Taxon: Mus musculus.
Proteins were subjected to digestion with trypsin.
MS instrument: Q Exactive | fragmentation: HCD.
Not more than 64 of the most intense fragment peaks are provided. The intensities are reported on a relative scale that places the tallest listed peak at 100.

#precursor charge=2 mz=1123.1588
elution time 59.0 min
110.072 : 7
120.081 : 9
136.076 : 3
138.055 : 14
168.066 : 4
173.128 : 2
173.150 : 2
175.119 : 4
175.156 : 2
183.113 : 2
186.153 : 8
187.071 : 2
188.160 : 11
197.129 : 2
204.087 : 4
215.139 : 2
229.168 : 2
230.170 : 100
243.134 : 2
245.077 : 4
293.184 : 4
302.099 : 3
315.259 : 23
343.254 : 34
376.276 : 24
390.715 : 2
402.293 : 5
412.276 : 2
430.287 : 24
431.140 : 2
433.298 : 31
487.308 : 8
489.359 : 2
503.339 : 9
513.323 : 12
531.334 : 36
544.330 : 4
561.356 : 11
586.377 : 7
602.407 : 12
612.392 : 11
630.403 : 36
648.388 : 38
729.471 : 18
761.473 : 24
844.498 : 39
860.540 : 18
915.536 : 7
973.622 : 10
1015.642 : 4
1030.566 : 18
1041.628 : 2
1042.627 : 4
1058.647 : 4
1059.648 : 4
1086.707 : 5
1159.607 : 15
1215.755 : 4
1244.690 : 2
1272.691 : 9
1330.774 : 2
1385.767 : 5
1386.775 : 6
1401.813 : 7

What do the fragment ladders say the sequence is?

With a charge of 2+, the precursor at m/z 1123.1588 amounts to 2244.303 Da as a neutral molecule.

The y series is read from the C-terminus and starts from water plus a proton (19.018):
y1 376.276: +357.258 = K(+229.16)
y2 433.298: +57.022 = G
y3 561.356: +128.058 = Q
y4 648.388: +87.032 = S
y5 761.473: +113.085 = L/I
y6 860.540: +99.067 = V
y7 973.622: +113.082 = L/I
y8 1086.707: +113.085 = L/I
y9 1215.755: +129.048 = E
y10 1330.774: +115.019 = D
y11 1401.813: +71.039 = A
Last y ion to whole peptide (MH+): 843.50 = an open gap

The b-ion series, read from the N-terminus, with a start of 1.007 (one proton):
b1 343.254: +342.247 = L/I with the terminal +229.16
b2 430.287: +87.033 = S
b3 531.334: +101.047 = T
b4 630.403: +99.069 = V
b5 729.471: +99.068 = V
b6 844.498: +115.027 = D
b7 915.536: +71.038 = A
b8 1030.566: +115.030 = D
b9 1159.607: +129.041 = E
b10 1272.691: +113.084 = L/I
b11 1385.767: +113.076 = L/I

The peptide matched here is (tmt)-LSTVVDADEIIVLSQGK(tmt); its mass is calculated as 2244.298 Da. Caveat: nothing in these steps tells L from I.

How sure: very strong, 99%
Fragment ions: 187.071: int. DA, 215.139: int. EI-CO, 230.170: tag ion, 243.134: int. EI, 245.077: int. DE, 302.099: int. DAD, 315.259: a1, 343.254: b1, 376.276: y1, 402.293: a2, 412.276: b2-H2O, 430.287: b2, 431.140: int. DADE, 433.298: y2, 503.339: a3, 513.323: b3-H2O, 531.334: b3, 544.330: y3-NH3, 561.356: y3, 602.407: a4, 612.392: b4-H2O, 630.403: b4, 648.388: y4, 729.471: b5, 761.473: y5, 844.498: b6, 860.540: y6, 915.536: b7, 973.622: y7, 1030.566: b8, 1086.707: y8, 1159.607: b9, 1215.755: y9, 1244.690: a10, 1272.691: b10, 1330.774: y10, 1385.767: b11, 1386.775: b11 M+1, 1401.813: y11